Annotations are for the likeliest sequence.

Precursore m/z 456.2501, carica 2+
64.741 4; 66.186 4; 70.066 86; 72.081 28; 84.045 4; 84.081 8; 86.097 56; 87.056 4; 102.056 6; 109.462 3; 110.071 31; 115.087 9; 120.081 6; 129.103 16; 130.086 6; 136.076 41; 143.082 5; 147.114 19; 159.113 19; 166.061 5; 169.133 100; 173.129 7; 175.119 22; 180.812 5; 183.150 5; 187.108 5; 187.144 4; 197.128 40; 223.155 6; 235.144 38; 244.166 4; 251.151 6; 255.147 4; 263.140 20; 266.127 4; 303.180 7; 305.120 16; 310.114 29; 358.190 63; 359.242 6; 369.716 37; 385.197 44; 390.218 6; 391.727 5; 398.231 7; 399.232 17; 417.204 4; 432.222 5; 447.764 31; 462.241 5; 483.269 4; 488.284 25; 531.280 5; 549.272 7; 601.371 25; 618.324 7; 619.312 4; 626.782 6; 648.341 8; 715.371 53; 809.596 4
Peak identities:
y1	175.12
y2	303.18
y3	432.22
y4	531.28
y5	618.32
y6	715.37
y6++	358.19
b2	197.13
a2	169.13
P immonium	70.07
V immonium	72.08
E-H2O immonium	84.05
E immonium	102.06
Possible identities:
1. PVPSVEQR [99%]
Modifications: none
Calculated mass: 910.4872 Da
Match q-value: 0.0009
Taxon: Psylliodes chrysocephalus
Measured neutral mass: 910.486 Da
Order taken from the database: P1-V2

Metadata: Organism(s): Psylliodes chrysocephalus. Enzymatic digestion was performed using trypsin. The fragmentation method was HCD, and the measurements were made on Q Exactive.